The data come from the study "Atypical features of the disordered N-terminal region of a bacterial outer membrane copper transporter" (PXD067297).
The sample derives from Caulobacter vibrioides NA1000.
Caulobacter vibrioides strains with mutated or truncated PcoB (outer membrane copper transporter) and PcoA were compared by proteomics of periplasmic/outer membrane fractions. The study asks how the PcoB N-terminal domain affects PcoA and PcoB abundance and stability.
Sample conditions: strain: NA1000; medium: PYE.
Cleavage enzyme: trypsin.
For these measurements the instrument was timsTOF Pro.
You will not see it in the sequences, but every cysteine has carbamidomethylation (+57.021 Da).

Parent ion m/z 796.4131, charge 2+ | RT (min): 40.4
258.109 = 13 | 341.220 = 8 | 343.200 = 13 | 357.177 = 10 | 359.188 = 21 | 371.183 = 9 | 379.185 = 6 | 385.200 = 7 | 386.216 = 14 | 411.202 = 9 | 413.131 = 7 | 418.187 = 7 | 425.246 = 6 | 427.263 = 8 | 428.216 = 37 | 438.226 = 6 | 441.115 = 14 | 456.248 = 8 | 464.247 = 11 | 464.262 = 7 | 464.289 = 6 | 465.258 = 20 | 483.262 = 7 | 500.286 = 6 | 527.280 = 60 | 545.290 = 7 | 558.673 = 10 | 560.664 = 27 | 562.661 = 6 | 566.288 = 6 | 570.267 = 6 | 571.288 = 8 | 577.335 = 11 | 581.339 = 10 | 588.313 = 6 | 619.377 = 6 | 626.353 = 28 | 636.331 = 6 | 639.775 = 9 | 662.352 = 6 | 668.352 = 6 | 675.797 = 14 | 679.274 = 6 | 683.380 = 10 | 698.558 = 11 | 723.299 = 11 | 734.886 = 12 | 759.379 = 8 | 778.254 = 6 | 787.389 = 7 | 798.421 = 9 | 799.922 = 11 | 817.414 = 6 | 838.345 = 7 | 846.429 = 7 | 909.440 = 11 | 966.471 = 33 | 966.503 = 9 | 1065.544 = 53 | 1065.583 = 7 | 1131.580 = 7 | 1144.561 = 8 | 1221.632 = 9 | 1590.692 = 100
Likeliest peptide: AADLGVVGTCALMVSK, 0.99
Modifications: only the fixed ones
Molecular formula: C67H118N18O22S2
Theoretical neutral mass: 1590.8109 Da
Intensity explained: 34%
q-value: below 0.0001
Protein match: MarR-family HTH transcriptional regulator / N-acyltransferase (CCNA_03989, A0A0H3J4B5)
Residues: 218-233
Neutral mass: 1590.812 Da
Peak identities:
258.109 = 13 = b3 | 341.220 = 8 = ? | 343.200 = 13 = ? | 357.177 = 10 = internal-ADLG | 359.188 = 21 = ? | 371.183 = 9 = ? | 379.185 = 6 = ? | 385.200 = 7 = ? | 386.216 = 14 = ? | 411.202 = 9 = ? | 413.131 = 7 = ? | 418.187 = 7 = ? | 425.246 = 6 = ? | 427.263 = 8 = ? | 428.216 = 37 = b5 | 438.226 = 6 = ? | 441.115 = 14 = ? | 456.248 = 8 = ? | 464.247 = 11 = y4 | 464.262 = 7 = ? | 464.289 = 6 = ? | 465.258 = 20 = ? | 483.262 = 7 = ? | 500.286 = 6 = ? | 527.280 = 60 = b6 | 545.290 = 7 = ? | 558.673 = 10 = ? | 560.664 = 27 = ? | 562.661 = 6 = ? | 566.288 = 6 = ? | 570.267 = 6 = ? | 571.288 = 8 = ? | 577.335 = 11 = y5 | 581.339 = 10 = ? | 588.313 = 6 = ? | 619.377 = 6 = ? | 626.353 = 28 = b7 | 636.331 = 6 = ? | 639.775 = 9 = ? | 662.352 = 6 = ? | 668.352 = 6 = ? | 675.797 = 14 = ? | 679.274 = 6 = ? | 683.380 = 10 = b8 | 698.558 = 11 = ? | 723.299 = 11 = ? | 734.886 = 12 = ? | 759.379 = 8 = ? | 778.254 = 6 = ? | 787.389 = 7 = ? | 798.421 = 9 = ? | 799.922 = 11 = ? | 817.414 = 6 = ? | 838.345 = 7 = ? | 846.429 = 7 = ? | 909.440 = 11 = y8 | 966.471 = 33 = y9 | 966.503 = 9 = ? | 1065.544 = 53 = y10 | 1065.583 = 7 = ? | 1131.580 = 7 = ? | 1144.561 = 8 = ? | 1221.632 = 9 = y12 | 1590.692 = 100 = ?